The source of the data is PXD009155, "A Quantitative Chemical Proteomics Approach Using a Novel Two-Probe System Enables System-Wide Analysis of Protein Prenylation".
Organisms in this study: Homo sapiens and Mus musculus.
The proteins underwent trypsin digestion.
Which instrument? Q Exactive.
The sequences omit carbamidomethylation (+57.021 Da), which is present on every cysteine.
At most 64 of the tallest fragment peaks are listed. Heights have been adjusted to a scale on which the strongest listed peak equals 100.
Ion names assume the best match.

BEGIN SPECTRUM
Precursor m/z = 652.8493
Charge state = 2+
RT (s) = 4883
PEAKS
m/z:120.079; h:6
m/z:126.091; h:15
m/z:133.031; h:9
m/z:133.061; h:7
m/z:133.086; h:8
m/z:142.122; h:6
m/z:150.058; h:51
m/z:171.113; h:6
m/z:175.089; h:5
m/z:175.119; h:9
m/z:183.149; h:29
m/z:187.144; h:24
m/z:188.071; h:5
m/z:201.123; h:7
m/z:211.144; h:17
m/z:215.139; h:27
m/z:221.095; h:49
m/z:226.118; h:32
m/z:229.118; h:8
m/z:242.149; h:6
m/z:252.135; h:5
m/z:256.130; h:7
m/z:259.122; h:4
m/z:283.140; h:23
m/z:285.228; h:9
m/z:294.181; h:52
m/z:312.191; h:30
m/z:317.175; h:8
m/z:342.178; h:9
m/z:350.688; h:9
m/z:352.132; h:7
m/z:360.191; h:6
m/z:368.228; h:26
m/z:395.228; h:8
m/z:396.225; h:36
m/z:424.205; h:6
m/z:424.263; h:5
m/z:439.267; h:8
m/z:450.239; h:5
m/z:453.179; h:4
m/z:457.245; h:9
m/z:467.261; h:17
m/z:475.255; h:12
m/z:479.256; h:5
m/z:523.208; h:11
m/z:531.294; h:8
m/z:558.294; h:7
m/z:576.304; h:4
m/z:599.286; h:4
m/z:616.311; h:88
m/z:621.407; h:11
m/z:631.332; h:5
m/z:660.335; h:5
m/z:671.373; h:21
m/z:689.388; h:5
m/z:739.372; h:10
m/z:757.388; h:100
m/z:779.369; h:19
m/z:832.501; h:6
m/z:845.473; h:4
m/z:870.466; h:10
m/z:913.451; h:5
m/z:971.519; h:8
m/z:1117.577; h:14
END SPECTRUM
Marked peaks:
y1	150.058
y2	221.095
y6	616.311
y7	779.369
b2	215.139
b3	312.191
b6	689.388
b9	971.519
y6-17	599.286
b3-18	294.181
b6-18	671.373
a2	187.144
int(GLA)	242.149
int(PQG)	283.140
int(PQGL)	396.225
int(PQGLA)	467.261
int(PITY)	475.255
ID: LTPITYPQGLAM - secure
Elemental formula: C60H97N13O17S
Calculated monoisotopic mass: 1303.6846 Da
Precursor mass error: -0.4 ppm
Explained intensity: 48%
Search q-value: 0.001
Neutral mass: 1303.684 Da
Termini: one end was not made by the enzyme
Residues the ladder does not order: L1-T2, I4-T5, P7-G9